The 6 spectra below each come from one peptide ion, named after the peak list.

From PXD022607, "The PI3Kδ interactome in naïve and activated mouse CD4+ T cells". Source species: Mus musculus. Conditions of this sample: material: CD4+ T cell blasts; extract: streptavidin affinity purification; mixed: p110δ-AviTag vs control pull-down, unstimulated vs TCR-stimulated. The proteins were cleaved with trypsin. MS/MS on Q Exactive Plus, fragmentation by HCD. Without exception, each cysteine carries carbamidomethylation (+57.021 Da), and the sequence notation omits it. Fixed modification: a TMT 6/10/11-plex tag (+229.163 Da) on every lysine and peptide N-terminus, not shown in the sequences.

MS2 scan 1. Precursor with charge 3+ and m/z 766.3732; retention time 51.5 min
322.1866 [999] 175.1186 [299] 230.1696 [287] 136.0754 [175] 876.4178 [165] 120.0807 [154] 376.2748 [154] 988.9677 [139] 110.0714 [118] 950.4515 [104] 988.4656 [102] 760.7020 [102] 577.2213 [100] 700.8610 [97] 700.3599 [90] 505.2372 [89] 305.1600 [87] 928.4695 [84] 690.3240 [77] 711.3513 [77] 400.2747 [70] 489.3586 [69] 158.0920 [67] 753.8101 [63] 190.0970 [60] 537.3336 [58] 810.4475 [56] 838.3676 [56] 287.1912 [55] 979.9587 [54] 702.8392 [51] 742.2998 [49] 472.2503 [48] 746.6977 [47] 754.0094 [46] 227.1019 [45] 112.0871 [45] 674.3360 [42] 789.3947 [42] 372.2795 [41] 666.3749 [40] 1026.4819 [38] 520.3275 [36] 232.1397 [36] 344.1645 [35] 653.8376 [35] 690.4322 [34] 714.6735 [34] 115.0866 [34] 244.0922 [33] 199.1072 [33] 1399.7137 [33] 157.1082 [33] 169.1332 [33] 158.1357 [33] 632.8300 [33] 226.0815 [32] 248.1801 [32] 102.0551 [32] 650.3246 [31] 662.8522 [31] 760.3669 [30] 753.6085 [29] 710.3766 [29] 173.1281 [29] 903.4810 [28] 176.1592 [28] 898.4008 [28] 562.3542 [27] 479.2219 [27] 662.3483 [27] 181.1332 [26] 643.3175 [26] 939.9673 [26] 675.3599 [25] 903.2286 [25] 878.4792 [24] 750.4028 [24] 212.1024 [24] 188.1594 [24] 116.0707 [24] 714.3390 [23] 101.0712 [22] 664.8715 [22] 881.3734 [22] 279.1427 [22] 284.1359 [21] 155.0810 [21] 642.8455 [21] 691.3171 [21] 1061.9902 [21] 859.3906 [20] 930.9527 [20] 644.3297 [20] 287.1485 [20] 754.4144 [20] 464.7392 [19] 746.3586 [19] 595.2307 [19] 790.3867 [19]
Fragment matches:
* 102.0551 = imm E
* 110.0714 = imm H
* 112.0871 = imm R-17
* 120.0807 = imm F
* 157.1082 = y1-18
* 158.0920 = y1-17
* 175.1186 = y1
* 230.1696 = whole tag
* 287.1912 = b1
* 305.1600 = y2-17
* 322.1866 = y2
* 372.2795 = a2
* 400.2747 = b2
* 464.7392 = b6^2
* 472.2503 = internal-DSLR
* 537.3336 = b3
* 577.2213 = internal-PE[Cation:Na]VND
* 642.8455 = b9^2
* 650.3246 = y5
* 666.3749 = b4
* 700.3599 = b10^2
* 700.8610 = b10^2 13C
* 760.3669 = p-18^3
* 760.7020 = p-17^3
* 881.3734 = y7-17
* 898.4008 = y7
* 928.4695 = b6
* 930.9527 = b14^2
* 979.9587 = b15-17^2
* 988.4656 = b15^2
* 988.9677 = b15^2 13C
* 1399.7137 = b10
Top hit: GLHEFDSLRDPEVNDFR with a sodium ion in place of a proton (+21.982 Da); the site is not settled [probable]

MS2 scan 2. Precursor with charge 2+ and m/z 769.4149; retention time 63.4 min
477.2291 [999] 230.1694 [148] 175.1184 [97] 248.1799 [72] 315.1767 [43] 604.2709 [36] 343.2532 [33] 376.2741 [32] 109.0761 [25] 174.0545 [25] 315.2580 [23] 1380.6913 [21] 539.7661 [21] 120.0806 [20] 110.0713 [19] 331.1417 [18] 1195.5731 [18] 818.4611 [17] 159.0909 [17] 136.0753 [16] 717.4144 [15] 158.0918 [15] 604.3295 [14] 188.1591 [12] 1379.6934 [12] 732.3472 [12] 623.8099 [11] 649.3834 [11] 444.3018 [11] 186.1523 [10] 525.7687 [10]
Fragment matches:
* 158.0918 = y1-17
* 159.0909 = imm W
* 175.1184 = y1
* 230.1694 = whole tag
* 315.2580 = a1
* 343.2532 = b1
* 444.3018 = b2
* 604.2709 = y4-17
* 604.3295 = b3
* 717.4144 = b4
* 818.4611 = b5
* 1195.5731 = y9
Top hit: LTCLTVW[Dioxidation]LDR [probable]
Bond coverage: 6 of 9
Order not fixed by the main ion series: V6-D9

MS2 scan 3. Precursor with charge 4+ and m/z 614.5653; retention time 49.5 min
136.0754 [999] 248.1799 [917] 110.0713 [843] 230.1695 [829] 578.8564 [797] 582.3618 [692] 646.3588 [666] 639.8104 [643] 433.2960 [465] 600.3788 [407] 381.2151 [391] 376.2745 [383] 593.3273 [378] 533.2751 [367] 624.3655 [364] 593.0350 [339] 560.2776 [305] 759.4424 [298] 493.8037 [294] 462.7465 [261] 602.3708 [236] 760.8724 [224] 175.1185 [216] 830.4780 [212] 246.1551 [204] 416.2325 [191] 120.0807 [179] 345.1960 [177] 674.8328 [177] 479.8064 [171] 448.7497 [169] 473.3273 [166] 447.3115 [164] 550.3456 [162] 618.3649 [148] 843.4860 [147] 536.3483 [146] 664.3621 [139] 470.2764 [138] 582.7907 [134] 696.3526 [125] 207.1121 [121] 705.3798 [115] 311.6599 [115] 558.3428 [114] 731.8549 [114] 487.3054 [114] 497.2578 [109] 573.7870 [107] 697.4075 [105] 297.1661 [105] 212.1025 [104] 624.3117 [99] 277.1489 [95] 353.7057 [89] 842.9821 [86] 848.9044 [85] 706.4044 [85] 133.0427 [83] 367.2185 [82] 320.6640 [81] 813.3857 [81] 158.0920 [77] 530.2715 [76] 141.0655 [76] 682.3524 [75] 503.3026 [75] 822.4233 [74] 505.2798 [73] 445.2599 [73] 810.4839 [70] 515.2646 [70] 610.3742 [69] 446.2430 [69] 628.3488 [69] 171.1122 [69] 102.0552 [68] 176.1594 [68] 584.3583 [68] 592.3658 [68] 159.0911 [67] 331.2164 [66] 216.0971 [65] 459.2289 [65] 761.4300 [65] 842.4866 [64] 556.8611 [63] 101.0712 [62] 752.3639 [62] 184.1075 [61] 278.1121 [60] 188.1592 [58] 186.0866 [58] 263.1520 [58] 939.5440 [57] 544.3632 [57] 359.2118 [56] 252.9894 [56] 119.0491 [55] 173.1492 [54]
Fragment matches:
* 102.0552 = imm E
* 110.0713 = imm H
* 133.0427 = imm C(cam)
* 136.0754 = imm Y
* 230.1695 = whole tag
* 297.1661 = y3^2
* 331.2164 = b1
* 376.2745 = y1
* 381.2151 = b5^2
* 433.2960 = y2
* 462.7465 = b6^2
* 487.3054 = b3
* 497.2578 = b7^2
* 573.7870 = b9-18^2
* 582.7907 = b9^2
* 593.3273 = y3
* 624.3655 = b4
* 639.8104 = b10^2
* 664.3621 = y4
* 696.3526 = b11^2
* 752.3639 = b12-17^2
* 760.8724 = b12^2
* 761.4300 = b5
Top hit: TGVHHYS[Dehydrated]GNNIELGTACGK [probable]
Bond coverage: 14 of 18
Order not fixed by the main ion series: G2-V3, G8-N9, L13-T15

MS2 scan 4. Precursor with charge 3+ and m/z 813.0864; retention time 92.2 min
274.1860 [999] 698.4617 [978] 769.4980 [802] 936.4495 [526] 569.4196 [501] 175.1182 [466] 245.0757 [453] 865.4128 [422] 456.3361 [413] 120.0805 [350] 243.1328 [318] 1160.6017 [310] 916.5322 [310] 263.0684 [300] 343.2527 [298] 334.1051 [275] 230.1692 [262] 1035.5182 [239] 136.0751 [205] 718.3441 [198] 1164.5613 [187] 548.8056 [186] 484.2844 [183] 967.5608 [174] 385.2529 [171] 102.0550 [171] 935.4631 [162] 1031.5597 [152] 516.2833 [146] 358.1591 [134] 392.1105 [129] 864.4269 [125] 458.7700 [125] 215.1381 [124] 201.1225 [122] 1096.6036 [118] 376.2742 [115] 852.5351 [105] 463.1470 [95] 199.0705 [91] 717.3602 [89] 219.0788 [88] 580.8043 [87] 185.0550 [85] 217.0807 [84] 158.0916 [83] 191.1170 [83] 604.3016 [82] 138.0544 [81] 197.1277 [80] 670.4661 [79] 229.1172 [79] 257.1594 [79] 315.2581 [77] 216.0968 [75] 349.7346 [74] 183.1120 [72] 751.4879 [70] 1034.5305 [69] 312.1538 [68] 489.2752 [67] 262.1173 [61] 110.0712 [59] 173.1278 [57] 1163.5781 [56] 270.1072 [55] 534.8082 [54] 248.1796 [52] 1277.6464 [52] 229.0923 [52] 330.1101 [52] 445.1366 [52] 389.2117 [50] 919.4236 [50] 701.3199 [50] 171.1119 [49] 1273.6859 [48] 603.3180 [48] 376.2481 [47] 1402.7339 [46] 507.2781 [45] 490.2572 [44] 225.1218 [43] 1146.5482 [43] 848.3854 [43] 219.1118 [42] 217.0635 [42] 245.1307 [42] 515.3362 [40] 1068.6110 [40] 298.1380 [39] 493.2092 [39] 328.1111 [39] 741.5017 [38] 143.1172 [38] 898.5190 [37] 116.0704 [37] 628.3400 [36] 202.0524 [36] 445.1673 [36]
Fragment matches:
* 102.0550 = imm E
* 120.0805 = imm F
* 143.1172 = internal-VA-28
* 158.0916 = y1-17
* 171.1119 = internal-VA
* 175.1182 = y1
* 191.1170 = internal-AF-28
* 199.0705 = internal-TS[Formyl]-18
* 201.1225 = internal-EV-28
* 215.1381 = internal-LE-28
* 216.0968 = internal-NT
* 217.0807 = internal-TS[Formyl]
* 219.0788 = internal-AM[Oxidation]
* 219.1118 = internal-AF
* 225.1218 = internal-LE-18
* 229.0923 = internal-NN
* 229.1172 = internal-EV
* 230.1692 = whole tag
* 243.1328 = internal-LE
* 245.0757 = internal-DE
* 257.1594 = y2-17
* 262.1173 = internal-FN
* 263.0684 = internal-M[Oxidation]D
* 274.1860 = y2
* 315.2581 = a1
* 334.1051 = internal-AM[Oxidation]D
* 343.2527 = b1
* 358.1591 = internal-DEL
* 389.2117 = y3
* 392.1105 = internal-M[Oxidation]DE
* 445.1673 = internal-NNTS[Formyl]
* 456.3361 = b2
* 463.1470 = internal-EAM[Oxidation]D
* 490.2572 = y4
* 569.4196 = b3
* 604.3016 = y5
* 670.4661 = a4
* 698.4617 = b4
* 701.3199 = y6-17
* 718.3441 = y6
* 741.5017 = a5
* 751.4879 = b5-18
* 769.4980 = b5
* 848.3854 = y7-17
* 852.5351 = b6-64
* 865.4128 = y7
* 898.5190 = b6-18
* 916.5322 = b6
* 919.4236 = y8-17
* 936.4495 = y8
* 967.5608 = b7-64
* 1031.5597 = b7
* 1035.5182 = y9
* 1096.6036 = b8-64
* 1146.5482 = y10-18
* 1160.6017 = b8
* 1164.5613 = y10
* 1273.6859 = b9
* 1277.6464 = y11
* 1402.7339 = b10
Top hit: LLLEAM[Oxidation]DELEVAFNNTS[Formyl]VR [probable]; alternatively LLLEAM[Oxidation]DELEVAFNNT[Formyl]SVR [unlikely]
The doubt is over which residue is modified.
Bond coverage: 18 of 18
Order not fixed by the main ion series: none

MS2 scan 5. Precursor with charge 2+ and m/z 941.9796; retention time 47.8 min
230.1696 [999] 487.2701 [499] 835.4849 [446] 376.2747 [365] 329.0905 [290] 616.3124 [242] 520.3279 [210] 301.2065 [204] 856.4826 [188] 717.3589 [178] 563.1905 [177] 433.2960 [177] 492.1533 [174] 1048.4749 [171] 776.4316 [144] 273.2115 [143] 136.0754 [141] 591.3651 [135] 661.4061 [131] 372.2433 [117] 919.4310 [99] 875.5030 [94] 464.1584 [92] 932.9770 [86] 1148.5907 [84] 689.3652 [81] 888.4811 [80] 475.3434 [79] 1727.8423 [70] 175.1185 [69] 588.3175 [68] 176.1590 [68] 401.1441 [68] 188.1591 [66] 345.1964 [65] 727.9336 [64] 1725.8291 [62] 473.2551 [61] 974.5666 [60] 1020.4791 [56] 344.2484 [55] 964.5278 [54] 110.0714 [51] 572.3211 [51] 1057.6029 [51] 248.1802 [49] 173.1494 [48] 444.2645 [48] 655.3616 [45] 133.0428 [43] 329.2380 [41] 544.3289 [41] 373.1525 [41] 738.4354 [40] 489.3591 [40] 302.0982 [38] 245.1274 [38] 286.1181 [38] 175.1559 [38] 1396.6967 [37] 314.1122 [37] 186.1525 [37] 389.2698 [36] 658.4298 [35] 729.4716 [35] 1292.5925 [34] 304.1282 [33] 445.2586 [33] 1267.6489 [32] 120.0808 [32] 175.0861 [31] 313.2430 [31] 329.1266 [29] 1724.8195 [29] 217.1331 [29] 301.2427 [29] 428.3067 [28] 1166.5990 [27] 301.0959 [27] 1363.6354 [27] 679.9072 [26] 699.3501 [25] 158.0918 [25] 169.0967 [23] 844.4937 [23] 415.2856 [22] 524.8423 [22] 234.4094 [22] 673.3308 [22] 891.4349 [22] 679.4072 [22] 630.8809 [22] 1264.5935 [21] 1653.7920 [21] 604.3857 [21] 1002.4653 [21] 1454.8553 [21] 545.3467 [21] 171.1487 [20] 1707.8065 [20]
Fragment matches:
* 120.0808 = imm F
* 217.1331 = internal-PF-28
* 230.1696 = whole tag
* 245.1274 = internal-PF
* 273.2115 = a1
* 286.1181 = internal-TW[Oxidation]-18
* 301.2065 = b1
* 304.1282 = internal-TW[Oxidation]
* 344.2484 = a2
* 372.2433 = b2
* 376.2747 = y1
* 415.2856 = y2-18
* 433.2960 = y2
* 487.2701 = b3
* 520.3279 = y3
* 588.3175 = a4
* 591.3651 = y4
* 616.3124 = b4
* 689.3652 = a5
* 699.3501 = b5-18
* 717.3589 = b5
* 738.4354 = y5
* 835.4849 = y6
* 891.4349 = a6
* 919.4310 = b6
* 932.9770 = p-18^2
* 964.5278 = y7
* 1020.4791 = a7
* 1048.4749 = b7
* 1148.5907 = y8-18
* 1166.5990 = y8
* 1264.5935 = a9
* 1267.6489 = y9
* 1292.5925 = b9
* 1363.6354 = b10
* 1396.6967 = y10
Top hit: AADETW[Oxidation]EPFASGK [probable]
Bond coverage: 12 of 12
Order not fixed by the main ion series: none

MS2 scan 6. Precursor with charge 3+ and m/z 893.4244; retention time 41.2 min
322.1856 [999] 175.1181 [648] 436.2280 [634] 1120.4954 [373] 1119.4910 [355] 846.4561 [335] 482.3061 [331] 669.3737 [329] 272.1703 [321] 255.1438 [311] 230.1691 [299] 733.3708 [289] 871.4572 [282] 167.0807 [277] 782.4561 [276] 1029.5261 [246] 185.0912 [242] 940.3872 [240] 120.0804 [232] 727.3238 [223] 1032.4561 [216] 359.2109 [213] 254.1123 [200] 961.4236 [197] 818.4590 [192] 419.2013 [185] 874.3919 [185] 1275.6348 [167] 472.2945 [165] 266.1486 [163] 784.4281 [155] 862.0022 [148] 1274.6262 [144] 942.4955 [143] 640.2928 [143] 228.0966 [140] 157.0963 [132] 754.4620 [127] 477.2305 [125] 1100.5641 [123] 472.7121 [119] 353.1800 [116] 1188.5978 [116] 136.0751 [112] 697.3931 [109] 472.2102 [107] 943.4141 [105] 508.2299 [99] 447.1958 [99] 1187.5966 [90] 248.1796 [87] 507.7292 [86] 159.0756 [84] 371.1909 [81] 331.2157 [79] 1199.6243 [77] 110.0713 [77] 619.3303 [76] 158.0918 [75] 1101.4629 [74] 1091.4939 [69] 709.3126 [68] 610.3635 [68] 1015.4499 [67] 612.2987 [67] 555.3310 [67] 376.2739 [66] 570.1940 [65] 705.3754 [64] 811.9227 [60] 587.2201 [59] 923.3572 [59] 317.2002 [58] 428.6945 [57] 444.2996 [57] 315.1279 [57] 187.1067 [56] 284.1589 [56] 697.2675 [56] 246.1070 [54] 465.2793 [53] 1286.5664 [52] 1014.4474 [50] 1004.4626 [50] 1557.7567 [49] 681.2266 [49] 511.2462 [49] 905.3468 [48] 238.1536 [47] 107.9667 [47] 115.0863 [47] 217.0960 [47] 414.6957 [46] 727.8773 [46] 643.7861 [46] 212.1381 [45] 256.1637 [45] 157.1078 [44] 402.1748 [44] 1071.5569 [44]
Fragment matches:
* 120.0804 = imm F
* 136.0751 = imm Y
* 157.0963 = internal-SP-28
* 157.1078 = y1-18
* 158.0918 = y1-17
* 159.0756 = internal-SA
* 167.0807 = internal-SP-18
* 175.1181 = y1
* 185.0912 = internal-SP
* 187.1067 = internal-SV
* 228.0966 = internal-SAS-18
* 230.1691 = whole tag
* 246.1070 = internal-SAS
* 255.1438 = y2-17
* 266.1486 = internal-PSV-18
* 272.1703 = y2
* 284.1589 = internal-PSV
* 317.2002 = b1
* 371.1909 = internal-SPSV
* 436.2280 = y8^2
* 465.2793 = y4-17
* 477.2305 = b2
* 482.3061 = y4
* 610.3635 = y5
* 612.2987 = a3
* 640.2928 = b3
* 697.3931 = y6
* 709.3126 = b4-18
* 727.3238 = b4
* 784.4281 = y7
* 871.4572 = y8
* 874.3919 = b5
* 942.4955 = y9
* 943.4141 = b6-18
* 961.4236 = b6
* 1004.4626 = a7
* 1014.4474 = b7-18
* 1015.4499 = b7-18 13C
* 1029.5261 = y10
* 1032.4561 = b7
* 1091.4939 = a8
* 1100.5641 = y11
* 1119.4910 = b8
* 1120.4954 = b8 13C
* 1187.5966 = y12
* 1188.5978 = y12 13C
* 1274.6262 = y13
* 1275.6348 = y13 13C
Top hit: SCYSFSASPSVSSASASSSQPLPR selected as M+2 [confident]
Bond coverage: 20 of 23
Order not fixed by the main ion series: P9-V11, P21-L22